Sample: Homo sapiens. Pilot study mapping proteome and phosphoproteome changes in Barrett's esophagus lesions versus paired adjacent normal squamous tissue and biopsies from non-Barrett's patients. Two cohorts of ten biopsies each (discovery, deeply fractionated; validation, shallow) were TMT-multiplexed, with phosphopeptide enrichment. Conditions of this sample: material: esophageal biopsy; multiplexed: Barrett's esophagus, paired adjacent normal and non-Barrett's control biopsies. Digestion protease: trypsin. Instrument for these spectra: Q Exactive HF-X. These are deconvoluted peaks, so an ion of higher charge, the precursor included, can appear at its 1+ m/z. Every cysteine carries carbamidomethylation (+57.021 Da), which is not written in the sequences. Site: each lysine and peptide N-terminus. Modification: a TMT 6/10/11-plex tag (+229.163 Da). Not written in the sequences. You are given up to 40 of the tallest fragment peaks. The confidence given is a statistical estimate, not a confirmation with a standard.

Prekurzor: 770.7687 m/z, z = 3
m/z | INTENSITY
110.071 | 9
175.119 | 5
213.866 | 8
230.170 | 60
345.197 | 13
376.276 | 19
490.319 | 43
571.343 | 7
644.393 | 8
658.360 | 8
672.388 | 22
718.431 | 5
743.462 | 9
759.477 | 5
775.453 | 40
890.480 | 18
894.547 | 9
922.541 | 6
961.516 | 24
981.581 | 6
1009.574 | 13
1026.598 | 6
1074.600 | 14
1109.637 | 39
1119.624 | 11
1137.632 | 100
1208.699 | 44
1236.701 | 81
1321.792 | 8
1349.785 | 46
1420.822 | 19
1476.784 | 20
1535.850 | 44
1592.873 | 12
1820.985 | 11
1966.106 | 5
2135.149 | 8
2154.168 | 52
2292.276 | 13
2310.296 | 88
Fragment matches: 376.276 y(1), 490.319 y(2), 718.431 y(4), 775.453 y(5), 890.480 y(6), 961.516 y(7), 1074.600 y(8), 1966.106 y(14), 345.197 b(1), 759.477 b(3), 922.541 b(4), 1009.574 b(5), 1137.632 b(6), 1236.701 b(7), 1349.785 b(8), 1420.822 b(9), 1535.850 b(10), 1592.873 b(11), 1820.985 b(13), 1119.624 b(6)-H2O, 894.547 a(4), 981.581 a(5), 1109.637 a(6), 1208.699 a(7), 1321.792 a(8), 2310.296 parent, 230.170 tag ion
Match: DGKYSQVLAN[Deamidated]GLDNK
Conf.: very high, 99%
Next best: -
Formula: C93[13C]12H171N22[15N]3O32 | Precursor mass error: +0.3 ppm | Cleavages seen: 12 of 14 | From protein: Small ribosomal subunit protein uS13 (RPS18, P62269) | Protein's organism: Homo sapiens | Observed mass: 2309.284 Da